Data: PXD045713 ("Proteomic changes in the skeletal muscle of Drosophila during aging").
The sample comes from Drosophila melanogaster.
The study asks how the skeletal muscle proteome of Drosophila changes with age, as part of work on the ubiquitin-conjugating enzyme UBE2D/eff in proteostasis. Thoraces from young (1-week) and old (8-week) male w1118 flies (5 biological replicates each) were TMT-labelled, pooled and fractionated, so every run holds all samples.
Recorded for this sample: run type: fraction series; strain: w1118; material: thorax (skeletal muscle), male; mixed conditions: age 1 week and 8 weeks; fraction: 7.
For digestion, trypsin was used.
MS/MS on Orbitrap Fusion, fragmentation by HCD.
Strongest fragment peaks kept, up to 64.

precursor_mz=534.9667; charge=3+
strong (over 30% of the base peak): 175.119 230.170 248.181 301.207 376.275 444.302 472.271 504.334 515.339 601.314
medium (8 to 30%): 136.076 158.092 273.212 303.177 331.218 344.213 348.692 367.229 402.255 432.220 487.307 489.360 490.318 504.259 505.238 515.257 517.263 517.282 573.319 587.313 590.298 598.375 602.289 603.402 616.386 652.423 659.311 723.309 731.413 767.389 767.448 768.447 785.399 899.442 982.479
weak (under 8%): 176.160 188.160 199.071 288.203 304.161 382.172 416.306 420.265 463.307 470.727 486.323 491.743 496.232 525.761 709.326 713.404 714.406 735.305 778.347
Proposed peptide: [TMT6plex]-NQEPSNTVQK[TMT6plex], almost certain
PTMs: a TMT 6/10/11-plex tag on the N-terminus and a TMT 6/10/11-plex tag on K10
Theoretical neutral mass: 1601.8779 Da
Error: +0.2 ppm
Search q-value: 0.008
Species: Drosophila melanogaster
Precursor neutral mass: 1601.878 Da
Order not fixed by the main ion series: P4-S5
Labelled peaks:
- 230.170: cleaved tag
- 344.213: b_1
- 376.275: y_1
- 472.271: b_2
- 486.323: y_2-18
- 487.307: y_2-17
- 504.334: y_2
- 573.319: a_3
- 601.314: b_3
- 603.402: y_3
- 767.389: b_5-18
- 785.399: b_5
- 899.442: b_6
- 982.479: b_7-18